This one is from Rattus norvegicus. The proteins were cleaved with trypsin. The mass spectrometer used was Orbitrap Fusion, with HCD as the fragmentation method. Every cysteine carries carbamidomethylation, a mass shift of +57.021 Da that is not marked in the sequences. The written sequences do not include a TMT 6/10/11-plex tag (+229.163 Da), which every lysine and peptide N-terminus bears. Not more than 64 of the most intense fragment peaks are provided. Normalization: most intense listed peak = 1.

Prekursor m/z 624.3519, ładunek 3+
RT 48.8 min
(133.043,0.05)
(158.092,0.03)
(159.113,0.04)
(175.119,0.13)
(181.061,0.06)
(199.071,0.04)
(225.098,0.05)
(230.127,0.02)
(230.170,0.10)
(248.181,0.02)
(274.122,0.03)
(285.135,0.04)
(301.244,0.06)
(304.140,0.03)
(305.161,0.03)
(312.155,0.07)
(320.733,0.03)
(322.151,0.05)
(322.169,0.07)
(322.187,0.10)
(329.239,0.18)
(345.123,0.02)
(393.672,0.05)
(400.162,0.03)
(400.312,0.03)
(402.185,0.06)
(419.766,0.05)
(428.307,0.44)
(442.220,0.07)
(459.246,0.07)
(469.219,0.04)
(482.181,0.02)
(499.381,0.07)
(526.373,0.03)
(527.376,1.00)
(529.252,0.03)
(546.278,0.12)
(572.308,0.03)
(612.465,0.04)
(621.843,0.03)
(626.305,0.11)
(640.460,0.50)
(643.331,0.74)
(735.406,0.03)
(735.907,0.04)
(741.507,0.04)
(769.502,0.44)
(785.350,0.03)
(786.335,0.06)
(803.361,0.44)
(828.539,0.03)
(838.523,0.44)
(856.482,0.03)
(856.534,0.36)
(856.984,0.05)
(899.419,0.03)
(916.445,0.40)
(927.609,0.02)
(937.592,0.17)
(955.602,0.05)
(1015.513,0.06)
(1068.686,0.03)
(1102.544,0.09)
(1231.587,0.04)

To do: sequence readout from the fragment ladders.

Neutral mass 1870.034 Da (precursor m/z 624.3519, 3+).

y series, C-terminal end first, starting from the mass of water plus a proton (19.018):
y1 175.119: +156.101 = R
y2 322.187: +147.068 = F
y3 459.246: +137.059 = H
y4 546.278: +87.032 = S
y5 643.331: +97.053 = P
y6 803.361: +160.030 = C(+57.02)
y7 916.445: +113.084 = L/I
y8 1015.513: +99.068 = V
y9 1102.544: +87.031 = S
y10 1231.587: +129.043 = E
From the last y ion to the whole peptide (MH+): 639.45 = an unresolved gap

Beginning at a proton (1.007), read the b ions from the N-terminus:
b1 329.239: +328.232 = V with the terminal +229.16
b2 428.307: +99.068 = V
b3 527.376: +99.069 = V
b4 640.460: +113.084 = L/I
b5 769.502: +129.042 = E
b6 856.534: +87.032 = S
b7 955.602: +99.068 = V
b8 1068.686: +113.084 = L/I

Answer: the peptide is VVVIESVLCPSHFR, with calculated mass 1870.034 Da. Telling L from I takes more than these masses.

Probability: 0.99
Ions assigned:
133.043  imm C(cam)
158.092  y1-NH3
175.119  y1
225.098  int SH
230.127  y3^2
230.170  tag ion
274.122  int LC
285.135  int HF
301.244  a1
304.140  int PSH-H2O
305.161  y2-NH3
322.151  int PSH
322.169  y5^2
322.187  y2
329.239  b1
345.123  int CPS
393.672  y6-NH3^2
400.312  a2
402.185  y6^2
428.307  b2
442.220  y3-NH3
459.246  y3
469.219  int PSHF
482.181  int CPSH
499.381  a3
527.376  b3
529.252  y4-NH3
546.278  y4
612.465  a4
626.305  y5-NH3
640.460  b4
643.331  y5
741.507  a5
769.502  b5
785.350  y6-H2O
786.335  y6-NH3
803.361  y6
828.539  a6
838.523  b6-H2O
856.534  b6
899.419  y7-NH3
916.445  y7
927.609  a7
937.592  b7-H2O
955.602  b7
1015.513  y8
1068.686  b8
1102.544  y9
1231.587  y10